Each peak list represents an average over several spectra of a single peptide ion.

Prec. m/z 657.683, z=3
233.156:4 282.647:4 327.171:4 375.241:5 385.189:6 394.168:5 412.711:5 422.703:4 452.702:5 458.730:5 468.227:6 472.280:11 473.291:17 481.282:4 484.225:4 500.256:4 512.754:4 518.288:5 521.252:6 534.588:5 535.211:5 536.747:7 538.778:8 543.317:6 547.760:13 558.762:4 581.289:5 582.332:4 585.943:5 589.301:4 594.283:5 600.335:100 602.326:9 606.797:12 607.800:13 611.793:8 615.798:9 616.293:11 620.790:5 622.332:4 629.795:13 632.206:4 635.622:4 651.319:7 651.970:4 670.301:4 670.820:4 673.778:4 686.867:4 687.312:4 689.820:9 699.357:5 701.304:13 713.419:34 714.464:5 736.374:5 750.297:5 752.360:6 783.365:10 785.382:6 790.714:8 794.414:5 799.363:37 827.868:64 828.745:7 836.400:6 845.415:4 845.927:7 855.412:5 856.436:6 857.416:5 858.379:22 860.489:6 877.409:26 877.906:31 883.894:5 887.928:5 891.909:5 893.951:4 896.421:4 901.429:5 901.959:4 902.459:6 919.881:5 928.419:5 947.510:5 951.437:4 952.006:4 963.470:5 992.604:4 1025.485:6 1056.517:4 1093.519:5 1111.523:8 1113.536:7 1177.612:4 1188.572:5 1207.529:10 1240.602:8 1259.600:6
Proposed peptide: APIIDHFTESFLGAPTVR 99%
Molecular formula: C91H139N23O26 | Matched intensity: 30% | Cleavages seen: 11 of 17 | Order not shown by the fragments: A1-P2, I4-F7, T16-R18
Matched peaks: 375.241 [y3], 472.280 [y4], 512.754 [b9++], 538.778 [y10++], 543.317 [y5], 582.332 [y6-H2O], 589.301 [y11++], 600.335 [y6], 620.790 [b11-H2O++], 629.795 [b11++], 713.419 [y7], 794.414 [b7], 836.400 [y15-H2O++], 845.415 [y15++], 845.927 [y15++ iso1], 860.489 [y8], 901.959 [y16++], 902.459 [y16++ iso1], 947.510 [y9], 1093.519 [b10-H2O], 1111.523 [b10], 1177.612 [y11], 1240.602 [b11-H2O]

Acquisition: The specimen is from Zea mays. Ions fragmented via CID.